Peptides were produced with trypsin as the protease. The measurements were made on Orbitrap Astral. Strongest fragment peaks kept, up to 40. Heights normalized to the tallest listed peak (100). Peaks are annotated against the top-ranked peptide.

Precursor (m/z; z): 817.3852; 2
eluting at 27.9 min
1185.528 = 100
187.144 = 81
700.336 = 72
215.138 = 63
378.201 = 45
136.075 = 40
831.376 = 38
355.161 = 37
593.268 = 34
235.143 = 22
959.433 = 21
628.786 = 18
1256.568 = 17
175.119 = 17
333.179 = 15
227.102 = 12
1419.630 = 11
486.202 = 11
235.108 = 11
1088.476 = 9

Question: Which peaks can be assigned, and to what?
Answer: 175.119: y1, 700.336: y6, 831.376: y7, 959.433: y8, 1088.476: y9, 1185.528: y10, 593.268: y10(2+), 1256.568: y11, 628.786: y11(2+), 1419.630: y12, 215.138: b2, 378.201: b3, 187.144: a2, 227.102: PE internal, 235.108: YA internal, 355.161: PEQ internal, 486.202: PEQM internal, 136.075: immonium Y

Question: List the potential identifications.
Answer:
1. TIYAPEQMPGQQDR	99%

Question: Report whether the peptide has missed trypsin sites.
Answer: It has none.

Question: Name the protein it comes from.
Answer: Protein-methionine-sulfoxide reductase catalytic subunit MsrP (msrP, Q8XB74), residues 181 to 194.